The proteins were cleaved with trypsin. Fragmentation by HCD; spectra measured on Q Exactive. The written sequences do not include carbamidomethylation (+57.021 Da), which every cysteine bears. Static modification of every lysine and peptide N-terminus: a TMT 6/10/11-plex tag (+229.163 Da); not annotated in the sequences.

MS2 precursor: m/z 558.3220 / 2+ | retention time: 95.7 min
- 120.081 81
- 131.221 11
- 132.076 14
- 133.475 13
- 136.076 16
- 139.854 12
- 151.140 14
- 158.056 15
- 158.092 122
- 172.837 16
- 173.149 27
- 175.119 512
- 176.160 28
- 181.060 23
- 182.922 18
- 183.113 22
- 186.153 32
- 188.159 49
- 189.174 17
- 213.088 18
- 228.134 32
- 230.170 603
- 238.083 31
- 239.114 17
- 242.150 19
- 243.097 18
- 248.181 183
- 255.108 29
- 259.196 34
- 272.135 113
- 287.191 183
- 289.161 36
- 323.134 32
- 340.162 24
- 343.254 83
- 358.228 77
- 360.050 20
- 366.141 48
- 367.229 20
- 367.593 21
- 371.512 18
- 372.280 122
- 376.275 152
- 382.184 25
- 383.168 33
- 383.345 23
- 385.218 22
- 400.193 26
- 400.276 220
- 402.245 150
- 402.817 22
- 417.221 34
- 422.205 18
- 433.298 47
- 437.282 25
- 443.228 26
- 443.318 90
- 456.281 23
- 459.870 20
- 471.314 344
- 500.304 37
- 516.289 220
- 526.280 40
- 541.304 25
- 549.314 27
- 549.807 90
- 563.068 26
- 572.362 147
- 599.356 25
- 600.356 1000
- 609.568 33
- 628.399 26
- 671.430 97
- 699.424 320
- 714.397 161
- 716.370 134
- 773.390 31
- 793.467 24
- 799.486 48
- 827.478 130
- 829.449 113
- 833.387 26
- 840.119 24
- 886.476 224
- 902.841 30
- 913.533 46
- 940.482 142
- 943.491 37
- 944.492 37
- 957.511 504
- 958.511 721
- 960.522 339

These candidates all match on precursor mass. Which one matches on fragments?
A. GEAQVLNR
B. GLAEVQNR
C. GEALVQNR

Best fit: B
Ion matches (b and y): 7 for A, 12 for B and 9 for C.

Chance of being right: 99%
Peak labels:
158.092 → y1-NH3
175.119 → y1
228.134 → internal VQ
230.170 → tag ion
259.196 → a1
272.135 → y2-NH3
287.191 → b1
289.161 → y2
372.280 → a2
400.193 → y3-NH3
400.276 → b2
417.221 → y3
443.318 → a3
471.314 → b3
516.289 → y4
549.314 → parent-H2O^2
549.807 → parent-NH3^2
572.362 → a4
600.356 → b4
671.430 → a5
699.424 → b5
716.370 → y6
799.486 → a6
827.478 → b6
829.449 → y7